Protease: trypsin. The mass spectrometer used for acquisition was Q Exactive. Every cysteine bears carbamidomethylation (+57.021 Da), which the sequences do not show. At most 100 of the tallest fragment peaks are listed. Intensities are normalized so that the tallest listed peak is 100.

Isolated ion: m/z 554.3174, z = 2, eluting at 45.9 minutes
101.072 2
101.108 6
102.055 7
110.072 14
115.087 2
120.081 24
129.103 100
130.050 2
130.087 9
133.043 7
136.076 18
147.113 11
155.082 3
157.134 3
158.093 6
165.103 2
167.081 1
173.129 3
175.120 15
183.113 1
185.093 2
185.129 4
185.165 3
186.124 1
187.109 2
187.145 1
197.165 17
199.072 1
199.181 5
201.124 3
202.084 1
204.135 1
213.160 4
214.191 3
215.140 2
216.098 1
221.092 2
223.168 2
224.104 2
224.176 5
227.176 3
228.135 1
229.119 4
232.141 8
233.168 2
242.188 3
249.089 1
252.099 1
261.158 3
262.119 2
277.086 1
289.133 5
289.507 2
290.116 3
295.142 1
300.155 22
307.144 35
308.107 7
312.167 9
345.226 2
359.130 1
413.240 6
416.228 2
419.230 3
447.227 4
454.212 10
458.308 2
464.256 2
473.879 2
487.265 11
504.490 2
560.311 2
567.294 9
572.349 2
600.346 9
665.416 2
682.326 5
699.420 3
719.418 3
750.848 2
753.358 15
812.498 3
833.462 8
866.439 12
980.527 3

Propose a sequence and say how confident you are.
KIIADLFCK
ID confidence: 99%

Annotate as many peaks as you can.
147.113 y1 +K
307.144 y2 +C
454.212 y3 +F
567.294 y4 +L
682.326 y5 +D
753.358 y6 +A
866.439 y7 +I
242.188 b2 +KI
129.103 y1-H2O
130.087 y1-NH3
289.133 y2-H2O
290.116 y2-NH3
224.176 b2-H2O
101.108 a1
214.191 a2
300.155 int IAD
413.240 int IIAD
447.227 int ADLF
120.081 imm(F)
133.043 imm(C(cam))
Further peaks fit a co-eluting peptide: M[Oxidation]ENFNLIGR, charge 2, m/z 555.28; its peaks: y1 175.120, y2 232.141, b2 277.086, y3 345.226, y4 458.308, y5 572.349, y6 719.418, y7 833.462